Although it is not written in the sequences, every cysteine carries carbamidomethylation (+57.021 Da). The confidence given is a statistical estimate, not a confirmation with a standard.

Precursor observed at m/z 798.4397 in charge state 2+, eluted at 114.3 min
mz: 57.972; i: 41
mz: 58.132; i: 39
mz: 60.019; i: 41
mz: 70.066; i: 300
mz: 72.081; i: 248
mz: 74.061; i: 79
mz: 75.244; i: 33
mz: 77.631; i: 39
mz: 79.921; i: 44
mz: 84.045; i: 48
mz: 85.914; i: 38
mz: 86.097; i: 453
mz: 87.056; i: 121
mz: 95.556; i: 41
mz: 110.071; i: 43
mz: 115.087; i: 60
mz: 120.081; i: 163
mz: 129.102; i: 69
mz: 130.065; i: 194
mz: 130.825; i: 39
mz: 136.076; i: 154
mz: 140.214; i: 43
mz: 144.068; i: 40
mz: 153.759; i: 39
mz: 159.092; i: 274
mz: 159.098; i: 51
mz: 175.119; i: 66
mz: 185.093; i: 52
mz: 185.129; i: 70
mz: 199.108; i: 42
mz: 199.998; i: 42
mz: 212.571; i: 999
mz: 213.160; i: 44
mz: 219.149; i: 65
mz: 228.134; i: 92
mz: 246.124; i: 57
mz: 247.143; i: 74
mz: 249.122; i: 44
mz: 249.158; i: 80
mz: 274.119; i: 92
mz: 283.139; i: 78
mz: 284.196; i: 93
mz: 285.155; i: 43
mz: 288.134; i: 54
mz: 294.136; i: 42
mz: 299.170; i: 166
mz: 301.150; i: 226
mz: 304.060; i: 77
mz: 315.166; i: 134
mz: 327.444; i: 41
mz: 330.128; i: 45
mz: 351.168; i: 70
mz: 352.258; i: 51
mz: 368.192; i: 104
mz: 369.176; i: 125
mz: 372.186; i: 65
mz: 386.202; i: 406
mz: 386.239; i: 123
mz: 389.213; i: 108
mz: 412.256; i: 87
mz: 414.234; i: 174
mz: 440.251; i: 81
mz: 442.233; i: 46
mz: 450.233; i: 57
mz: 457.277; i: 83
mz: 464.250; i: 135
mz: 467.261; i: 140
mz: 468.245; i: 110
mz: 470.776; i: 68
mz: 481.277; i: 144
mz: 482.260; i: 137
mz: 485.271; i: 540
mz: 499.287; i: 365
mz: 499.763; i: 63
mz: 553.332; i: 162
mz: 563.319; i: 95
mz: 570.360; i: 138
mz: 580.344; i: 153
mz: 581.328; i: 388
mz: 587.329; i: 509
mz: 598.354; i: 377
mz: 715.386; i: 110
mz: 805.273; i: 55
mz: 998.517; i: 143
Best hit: VSNLALPWGAPPAFR
Confidence: 99%
Modifications: none; Intensity explained: 54%; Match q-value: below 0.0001; Observed mass: 1594.865 Da
Matched peaks:
70.066,imm(P)
72.081,imm(V)
86.097,imm(L/I)
87.056,imm(N)
120.081,imm(F)
159.092,imm(W)
175.119,y1
185.129,int(LA)
228.134,int(NL)
283.139,b3-H2O
299.170,int(NLA)
301.150,b3
315.166,int(SNL)
386.202,int(SNLA)
386.239,a4
412.256,int(NLAL)
414.234,b4
457.277,a5
467.261,b5-H2O
468.245,b5-NH3
485.271,b5
499.763,y9 2+
570.360,a6
580.344,b6-H2O
581.328,b6-NH3
587.329,y5
598.354,b6
715.386,y7
998.517,y9

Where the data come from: Taxon: Cryptococcus neoformans VNI. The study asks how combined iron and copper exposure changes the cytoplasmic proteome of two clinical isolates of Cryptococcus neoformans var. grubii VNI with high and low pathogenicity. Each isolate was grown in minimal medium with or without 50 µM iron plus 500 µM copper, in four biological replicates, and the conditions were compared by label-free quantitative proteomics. The digestion used trypsin. Acquisition instrument: Q Exactive HF.